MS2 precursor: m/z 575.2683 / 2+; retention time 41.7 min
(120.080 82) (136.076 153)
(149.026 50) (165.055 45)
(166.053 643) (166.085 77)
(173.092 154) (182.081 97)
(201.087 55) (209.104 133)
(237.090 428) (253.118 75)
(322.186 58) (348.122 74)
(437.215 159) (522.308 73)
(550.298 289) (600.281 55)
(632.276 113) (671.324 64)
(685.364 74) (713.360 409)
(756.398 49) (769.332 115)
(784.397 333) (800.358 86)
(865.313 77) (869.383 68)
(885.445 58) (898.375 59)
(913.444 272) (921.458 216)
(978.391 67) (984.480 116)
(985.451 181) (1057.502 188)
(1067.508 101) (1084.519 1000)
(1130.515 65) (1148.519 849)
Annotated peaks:
166.053: y1
237.090: y2
209.104: b2
322.186: b3
437.215: b4
550.298: b5
713.360: b6
784.397: b7
913.444: b8
984.480: b9
173.092: y2-64
348.122: y3-18
685.364: a6
885.445: a8
201.087: internal AE
136.076: immonium Y
Best match: HAIDLYAEAM[Oxidation] (0.99)
Monoisotopic mass: 1148.5172 Da | Precursor mass error: +4.2 ppm | Cleavages seen: 8 of 9 | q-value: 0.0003 | Protein's organism: Homo sapiens | Observed mass: 1148.522 Da | Order not fixed by the main ion series: H1-A2

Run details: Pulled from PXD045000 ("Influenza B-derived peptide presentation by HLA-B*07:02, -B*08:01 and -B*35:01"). Sample organism: Homo sapiens. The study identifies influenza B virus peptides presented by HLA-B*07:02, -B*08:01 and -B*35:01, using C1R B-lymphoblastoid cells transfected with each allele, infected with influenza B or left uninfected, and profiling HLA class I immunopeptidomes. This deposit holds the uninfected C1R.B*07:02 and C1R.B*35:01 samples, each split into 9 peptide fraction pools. Recorded for this sample: strain: C1R.B*35:01; material: B-lymphoblastoid cells; genotype: transfected with HLA-B*35:01; treatment: uninfected; extract: HLA class I peptides immunopurified with W6/32 antibody; fraction: pool 1. Protease digestion: not performed. Acquisition was done on Q Exactive.